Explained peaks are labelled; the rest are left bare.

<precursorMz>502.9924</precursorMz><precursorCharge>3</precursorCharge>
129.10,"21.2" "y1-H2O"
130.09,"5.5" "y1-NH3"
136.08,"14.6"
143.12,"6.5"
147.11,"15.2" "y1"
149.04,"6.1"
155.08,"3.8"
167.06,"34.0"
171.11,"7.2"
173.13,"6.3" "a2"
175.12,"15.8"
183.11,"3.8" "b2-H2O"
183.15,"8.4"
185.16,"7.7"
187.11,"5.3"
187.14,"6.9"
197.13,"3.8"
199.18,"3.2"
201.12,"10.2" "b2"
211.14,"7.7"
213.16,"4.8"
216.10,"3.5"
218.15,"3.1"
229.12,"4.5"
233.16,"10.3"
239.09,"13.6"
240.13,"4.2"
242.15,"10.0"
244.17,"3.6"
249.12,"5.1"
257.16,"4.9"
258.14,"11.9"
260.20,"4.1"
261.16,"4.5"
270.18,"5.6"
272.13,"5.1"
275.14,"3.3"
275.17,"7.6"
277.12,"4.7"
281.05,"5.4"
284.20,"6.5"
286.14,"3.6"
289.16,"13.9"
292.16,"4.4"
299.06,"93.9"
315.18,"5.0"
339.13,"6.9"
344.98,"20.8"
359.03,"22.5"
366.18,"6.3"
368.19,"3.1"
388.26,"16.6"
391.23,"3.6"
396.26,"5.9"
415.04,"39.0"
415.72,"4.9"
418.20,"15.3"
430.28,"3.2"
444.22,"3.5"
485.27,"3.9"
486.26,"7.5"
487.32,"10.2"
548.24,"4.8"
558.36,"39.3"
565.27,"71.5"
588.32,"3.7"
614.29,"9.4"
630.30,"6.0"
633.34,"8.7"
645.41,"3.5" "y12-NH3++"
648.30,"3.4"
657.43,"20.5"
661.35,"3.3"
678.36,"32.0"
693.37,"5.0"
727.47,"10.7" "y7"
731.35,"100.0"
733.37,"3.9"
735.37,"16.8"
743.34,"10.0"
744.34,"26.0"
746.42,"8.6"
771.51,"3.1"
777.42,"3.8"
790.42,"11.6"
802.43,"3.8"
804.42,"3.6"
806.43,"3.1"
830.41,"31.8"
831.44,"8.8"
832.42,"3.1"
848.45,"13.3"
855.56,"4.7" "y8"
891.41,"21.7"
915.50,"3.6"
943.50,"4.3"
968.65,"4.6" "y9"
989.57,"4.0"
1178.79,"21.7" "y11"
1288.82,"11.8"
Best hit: VTQPIIKPLVALSK, probability 90%
Modified residues: none
Error: +0.6 ppm
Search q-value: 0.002
Probable second peptide in the scan: TGRPGFDVIFENR (3+), giving y1 175.12, y2 289.16, b3 315.18, y3 418.20, y4 565.27, y5 678.36, b7 731.35, y6 777.42, b8 830.41, b9 943.50

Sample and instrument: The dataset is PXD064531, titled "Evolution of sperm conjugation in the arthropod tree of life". Conditions of this sample: organism: Cuerna striata; material: spermatostyles (pooled from several males); extract: SDS-PAGE gel slice, in-gel tryptic digest; fraction: gel slice 2. Proteins were cut into peptides with trypsin. Measurements were performed with Orbitrap Fusion Lumos as the instrument.